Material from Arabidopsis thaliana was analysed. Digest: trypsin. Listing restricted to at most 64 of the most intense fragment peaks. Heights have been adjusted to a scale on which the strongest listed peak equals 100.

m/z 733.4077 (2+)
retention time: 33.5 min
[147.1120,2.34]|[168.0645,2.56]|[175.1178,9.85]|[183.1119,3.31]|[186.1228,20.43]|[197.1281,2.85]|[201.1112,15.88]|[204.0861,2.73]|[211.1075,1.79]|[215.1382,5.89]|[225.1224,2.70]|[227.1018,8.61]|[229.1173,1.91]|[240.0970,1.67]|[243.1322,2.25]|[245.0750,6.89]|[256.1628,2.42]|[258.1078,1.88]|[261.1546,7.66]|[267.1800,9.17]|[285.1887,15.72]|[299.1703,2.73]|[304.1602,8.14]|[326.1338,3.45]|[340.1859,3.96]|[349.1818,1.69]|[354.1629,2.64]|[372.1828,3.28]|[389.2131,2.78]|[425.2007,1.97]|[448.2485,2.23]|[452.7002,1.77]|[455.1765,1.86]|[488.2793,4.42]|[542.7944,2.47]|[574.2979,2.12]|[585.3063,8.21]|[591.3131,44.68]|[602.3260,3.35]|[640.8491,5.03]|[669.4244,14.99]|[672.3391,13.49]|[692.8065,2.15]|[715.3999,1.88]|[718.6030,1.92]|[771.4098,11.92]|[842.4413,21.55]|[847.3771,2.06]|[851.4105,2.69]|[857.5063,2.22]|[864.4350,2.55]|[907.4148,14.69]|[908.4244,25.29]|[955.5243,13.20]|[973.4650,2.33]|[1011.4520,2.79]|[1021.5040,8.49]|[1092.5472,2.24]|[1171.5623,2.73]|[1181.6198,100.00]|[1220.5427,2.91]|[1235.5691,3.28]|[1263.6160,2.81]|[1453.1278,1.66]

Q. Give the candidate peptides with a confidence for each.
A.
1. GKVPEIAVSHVSSR (99%)

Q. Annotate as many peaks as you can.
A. 175.1178: y_1 +R, 349.1818: y_3 +SS, 448.2485: y_4 +V, 585.3063: y_5 +H, 672.3391: y_6 +S, 771.4098: y_7 +V, 842.4413: y_8 +A, 955.5243: y_9 +I, 1181.6198: y_11 +PE, 591.3131: y_11^2, 640.8491: y_12^2 +V, 186.1228: b_2 +GK, 285.1887: b_3 +V, 267.1800: b_3-18, 197.1281: int(VP), 215.1382: int(EI-28), 225.1224: int(EI-18), 227.1018: int(PE), 243.1322: int(EI), 340.1859: int(PEI)
Likely interfering peptide: EVDEQM[+15.9949]INVQNK/2 at m/z 731.85, with 147.1120: y_1, 229.1173: b_2, 261.1546: y_2, 389.2131: y_3, 488.2793: y_4, 602.3260: y_5, 715.3999: y_6